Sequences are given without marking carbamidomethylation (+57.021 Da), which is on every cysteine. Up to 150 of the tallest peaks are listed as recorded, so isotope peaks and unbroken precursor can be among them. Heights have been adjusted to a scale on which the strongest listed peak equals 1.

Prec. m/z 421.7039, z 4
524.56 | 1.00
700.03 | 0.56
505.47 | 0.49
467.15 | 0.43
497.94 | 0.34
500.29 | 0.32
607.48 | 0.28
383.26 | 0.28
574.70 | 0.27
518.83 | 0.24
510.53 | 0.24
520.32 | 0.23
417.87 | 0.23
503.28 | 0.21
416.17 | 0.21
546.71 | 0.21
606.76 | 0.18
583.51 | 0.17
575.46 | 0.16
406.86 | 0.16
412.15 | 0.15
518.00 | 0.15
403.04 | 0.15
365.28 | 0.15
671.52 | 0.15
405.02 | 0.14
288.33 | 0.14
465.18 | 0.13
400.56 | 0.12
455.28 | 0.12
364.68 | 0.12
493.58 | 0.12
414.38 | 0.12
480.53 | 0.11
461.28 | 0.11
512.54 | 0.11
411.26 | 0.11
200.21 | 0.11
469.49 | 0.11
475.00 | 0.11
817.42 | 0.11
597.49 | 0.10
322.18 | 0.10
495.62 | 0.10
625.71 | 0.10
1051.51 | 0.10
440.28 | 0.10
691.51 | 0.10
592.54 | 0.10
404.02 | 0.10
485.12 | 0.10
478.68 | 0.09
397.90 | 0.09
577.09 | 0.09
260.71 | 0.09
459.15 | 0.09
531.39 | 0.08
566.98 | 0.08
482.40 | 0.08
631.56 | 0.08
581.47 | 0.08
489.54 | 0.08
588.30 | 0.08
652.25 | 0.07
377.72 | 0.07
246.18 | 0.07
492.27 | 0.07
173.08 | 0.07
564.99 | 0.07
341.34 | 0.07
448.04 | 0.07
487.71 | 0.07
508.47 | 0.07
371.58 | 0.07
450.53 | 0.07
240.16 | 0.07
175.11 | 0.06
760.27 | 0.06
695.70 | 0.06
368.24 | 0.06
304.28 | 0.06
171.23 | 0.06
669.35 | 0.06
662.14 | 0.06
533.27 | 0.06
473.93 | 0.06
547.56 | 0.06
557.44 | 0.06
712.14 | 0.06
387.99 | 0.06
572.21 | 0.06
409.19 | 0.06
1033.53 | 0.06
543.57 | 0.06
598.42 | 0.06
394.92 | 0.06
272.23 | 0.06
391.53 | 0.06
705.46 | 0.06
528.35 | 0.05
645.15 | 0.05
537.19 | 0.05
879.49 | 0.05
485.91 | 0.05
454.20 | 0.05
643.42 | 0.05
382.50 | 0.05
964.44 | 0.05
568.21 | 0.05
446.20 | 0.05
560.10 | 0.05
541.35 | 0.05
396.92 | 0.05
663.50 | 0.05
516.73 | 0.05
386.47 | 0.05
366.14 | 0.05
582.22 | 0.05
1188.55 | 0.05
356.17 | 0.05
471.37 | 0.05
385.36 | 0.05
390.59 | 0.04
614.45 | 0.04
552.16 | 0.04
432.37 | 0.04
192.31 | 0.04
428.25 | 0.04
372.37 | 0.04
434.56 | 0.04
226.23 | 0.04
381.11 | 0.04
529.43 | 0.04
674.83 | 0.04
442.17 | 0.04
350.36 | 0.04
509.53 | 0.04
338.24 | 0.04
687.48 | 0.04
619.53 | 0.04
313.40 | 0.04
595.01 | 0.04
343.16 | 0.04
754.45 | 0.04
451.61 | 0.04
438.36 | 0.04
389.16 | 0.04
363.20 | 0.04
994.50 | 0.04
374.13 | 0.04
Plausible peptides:
1) LGDGESRTNFSHHAR (0.99)
PTMs: none
Chemical formula: C69H106N26O24
Species: Pogona vitticeps
Precursor neutral mass: 1682.786 Da
Fragment ions: 175.11 y1 +R, 246.18 y2 +A, 383.26 y3 +H, 520.32 y4 +H, 260.71 y4++, 607.48 y5 +S, 754.45 y6 +F, 606.76 y10++, 405.02 y10+++, 671.52 y11++ +E, 700.03 y12++ +G, 467.15 y12+++, 505.47 y13+++ +D, 524.56 y14+++ +G, 171.23 b2 +LG, 343.16 b4 +DG, 480.53 b13+++, 365.28 y3-H2O, 503.28 y4-NH3, 366.14 y3-H2O isotope

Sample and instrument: Sample: Pogona vitticeps. Protein digestion was performed with trypsin. Instrument = Orbitrap Fusion Lumos. The fragment scans are low resolution (about ±0.5 m/z).